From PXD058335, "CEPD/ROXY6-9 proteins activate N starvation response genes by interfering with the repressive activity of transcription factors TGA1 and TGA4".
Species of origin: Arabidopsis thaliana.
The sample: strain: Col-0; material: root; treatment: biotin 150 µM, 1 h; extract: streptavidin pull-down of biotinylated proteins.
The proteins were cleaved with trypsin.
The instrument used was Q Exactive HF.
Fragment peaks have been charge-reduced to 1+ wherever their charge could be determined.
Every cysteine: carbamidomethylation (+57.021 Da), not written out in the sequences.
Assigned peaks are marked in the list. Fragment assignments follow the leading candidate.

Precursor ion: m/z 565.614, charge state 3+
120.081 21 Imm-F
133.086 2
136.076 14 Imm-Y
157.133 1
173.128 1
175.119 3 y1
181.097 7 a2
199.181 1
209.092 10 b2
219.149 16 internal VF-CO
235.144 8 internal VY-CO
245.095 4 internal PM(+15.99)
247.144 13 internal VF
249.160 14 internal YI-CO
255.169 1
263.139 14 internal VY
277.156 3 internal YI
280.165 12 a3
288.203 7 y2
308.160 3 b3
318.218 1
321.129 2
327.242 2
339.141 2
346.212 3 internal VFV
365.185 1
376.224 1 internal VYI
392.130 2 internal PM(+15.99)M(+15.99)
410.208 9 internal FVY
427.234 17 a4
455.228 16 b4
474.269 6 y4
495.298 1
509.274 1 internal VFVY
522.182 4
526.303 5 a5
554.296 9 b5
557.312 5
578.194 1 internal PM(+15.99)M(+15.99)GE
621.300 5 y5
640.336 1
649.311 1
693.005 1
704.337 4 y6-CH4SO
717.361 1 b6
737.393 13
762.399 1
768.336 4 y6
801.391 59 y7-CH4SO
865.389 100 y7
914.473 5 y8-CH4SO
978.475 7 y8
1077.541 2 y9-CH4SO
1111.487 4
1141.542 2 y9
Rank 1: (-17.03)-QPVFVYIPM(+15.99)M(+15.99)GELR
Confidence in the match: 99%
Modified residues: cyclisation to pyroglutamate on the N-terminus, oxidation on M9 and oxidation on M10 | Formula: C78H119N17O21S2 | Calculated mass: 1693.8208 Da | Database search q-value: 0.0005 | Observed mass: 1693.820 Da | Order not fixed by the main ion series: Q1-P2, G11-E12